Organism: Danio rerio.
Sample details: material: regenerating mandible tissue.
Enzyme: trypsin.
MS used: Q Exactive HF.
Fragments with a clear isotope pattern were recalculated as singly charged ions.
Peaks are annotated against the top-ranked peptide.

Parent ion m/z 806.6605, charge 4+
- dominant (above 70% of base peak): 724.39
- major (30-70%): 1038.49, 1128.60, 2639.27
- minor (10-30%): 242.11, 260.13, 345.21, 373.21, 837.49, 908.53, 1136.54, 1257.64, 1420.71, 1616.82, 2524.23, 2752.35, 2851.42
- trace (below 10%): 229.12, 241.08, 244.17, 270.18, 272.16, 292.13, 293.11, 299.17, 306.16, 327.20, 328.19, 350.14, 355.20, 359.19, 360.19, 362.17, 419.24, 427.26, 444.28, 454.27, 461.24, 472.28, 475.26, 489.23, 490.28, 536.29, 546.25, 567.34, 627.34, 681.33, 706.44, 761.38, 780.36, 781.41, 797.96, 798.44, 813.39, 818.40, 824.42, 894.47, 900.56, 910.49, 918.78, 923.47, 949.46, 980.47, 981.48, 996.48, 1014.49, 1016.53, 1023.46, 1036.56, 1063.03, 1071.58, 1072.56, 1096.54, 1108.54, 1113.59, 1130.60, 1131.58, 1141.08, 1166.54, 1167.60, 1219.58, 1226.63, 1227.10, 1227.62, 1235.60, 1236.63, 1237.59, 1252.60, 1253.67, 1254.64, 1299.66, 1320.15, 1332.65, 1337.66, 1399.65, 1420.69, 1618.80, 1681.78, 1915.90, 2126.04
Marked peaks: 306.16 = y2 +MR, 419.24 = y3 +I, 490.28 = y4 +A, 627.34 = y5 +H, 724.39 = y6 +P, 837.49 = y7 +L, 908.53 = y8 +A, 1071.58 = y9 +Y, 536.29 = y9 2+, 1128.60 = y10 +G, 1257.64 = y11 +E, 1420.71 = y12 +Y, 1616.82 = y14 +PV, 1063.03 = y18 2+, 1141.08 = y20 2+ +GV, 1227.10 = y22 2+ +GD, 818.40 = y22 3+, 2524.23 = y23 +A, 2639.27 = y24 +D, 1320.15 = y24 2+, 2752.35 = y25 +L, 2851.42 = y26 +V, 260.13 = b3 +TTG, 373.21 = b4 +I, 472.28 = b5 +V, 242.11 = b3-H2O, 355.20 = b4-H2O, 454.27 = b5-H2O, 567.34 = b6-H2O, 345.21 = a4, 444.28 = a5, 229.12 = internal LD, 270.18 = internal GIV, 272.16 = internal TGI, 292.13 = internal GYA, 293.11 = internal YE, 328.19 = internal VLD, 350.14 = internal YEG, 360.19 = internal PVY, 489.23 = internal PVYE
Call: TTGIVLDAGDGVTH(+57.02)NVPVYEGYALPHAIMR
P(correct): 0.65
Neutral mass: 3222.613 Da